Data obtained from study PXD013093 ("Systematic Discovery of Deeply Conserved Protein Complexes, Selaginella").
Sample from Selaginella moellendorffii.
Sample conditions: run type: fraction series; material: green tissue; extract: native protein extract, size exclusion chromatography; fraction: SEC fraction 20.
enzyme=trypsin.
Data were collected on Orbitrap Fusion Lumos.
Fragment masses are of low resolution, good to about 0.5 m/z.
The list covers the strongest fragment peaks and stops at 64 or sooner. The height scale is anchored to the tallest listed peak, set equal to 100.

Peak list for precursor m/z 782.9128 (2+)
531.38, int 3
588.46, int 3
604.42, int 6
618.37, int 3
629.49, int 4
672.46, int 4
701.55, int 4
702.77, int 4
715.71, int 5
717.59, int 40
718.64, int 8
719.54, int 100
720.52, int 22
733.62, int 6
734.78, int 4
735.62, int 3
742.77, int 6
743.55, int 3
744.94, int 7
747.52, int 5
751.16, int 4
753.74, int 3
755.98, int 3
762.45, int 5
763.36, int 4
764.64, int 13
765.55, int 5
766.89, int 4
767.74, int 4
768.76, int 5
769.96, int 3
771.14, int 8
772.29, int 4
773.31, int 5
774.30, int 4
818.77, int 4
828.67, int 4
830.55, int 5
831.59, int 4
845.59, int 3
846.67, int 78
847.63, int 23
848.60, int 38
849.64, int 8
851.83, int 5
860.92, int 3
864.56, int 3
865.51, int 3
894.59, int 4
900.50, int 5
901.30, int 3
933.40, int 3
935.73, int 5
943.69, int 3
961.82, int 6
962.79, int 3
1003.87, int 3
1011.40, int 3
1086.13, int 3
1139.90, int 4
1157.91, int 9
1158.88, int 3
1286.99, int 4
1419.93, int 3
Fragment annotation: 719.54 y6; 848.60 y7 +E; 717.59 b6; 846.67 b7 +E; 1157.91 b10 +PTI; 1286.99 b11 +E; 701.55 y6-18; 830.55 y7-18; 828.67 b7-18; 1139.90 b10-18; 718.64 b6 iso1; 720.52 y6 iso1; 847.63 b7 iso1; 849.64 y7 iso1; 1158.88 b10 iso1
Assignment: VIYDLLEPTIEM(ox)I
Estimated probability: 0.99
Mods: oxidation on M12 | Theoretical neutral mass: 1563.8106 Da | Mass error: +0.3 ppm | Matched intensity: 63% | Cleavages seen: 4 of 12 | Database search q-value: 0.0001 | Source protein: Amidase domain-containing protein (SELMODRAFT_439658, D8R6S9) | Location: 613-625 | Protein's organism: Selaginella moellendorffii